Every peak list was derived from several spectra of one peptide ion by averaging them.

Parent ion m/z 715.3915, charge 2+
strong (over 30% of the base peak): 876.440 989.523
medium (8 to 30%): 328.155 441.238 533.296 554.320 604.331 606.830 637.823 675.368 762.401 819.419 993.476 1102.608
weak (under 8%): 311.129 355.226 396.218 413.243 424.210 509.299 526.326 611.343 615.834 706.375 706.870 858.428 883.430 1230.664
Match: AQQLLGGSAASALSR, very strong
Modified residues: none | Monoisotopic mass: 1428.7685 Da | Explained intensity: 90% | Cleavages seen: 9 of 14 | Stretches of unproven order: A1-Q2, S11-R15
Marked peaks: y5 at 533.296, y6 at 604.331, y7 at 675.368, y8 at 762.401, y9 at 819.419, y10 at 876.440, y11 at 989.523, y12 at 1102.608, y13 at 1230.664, y13^2 at 615.834, b3 at 328.155, b4 at 441.238, b5 at 554.320, b6 at 611.343, y10-18 at 858.428, y13-18^2 at 606.830, b3-17 at 311.129, b4-17 at 424.210, a4 at 413.243, a5 at 526.326, p-18^2 at 706.375, p-17^2 at 706.870, internal QLL at 355.226

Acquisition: organism=Zea mays. Ions fragmented via CID.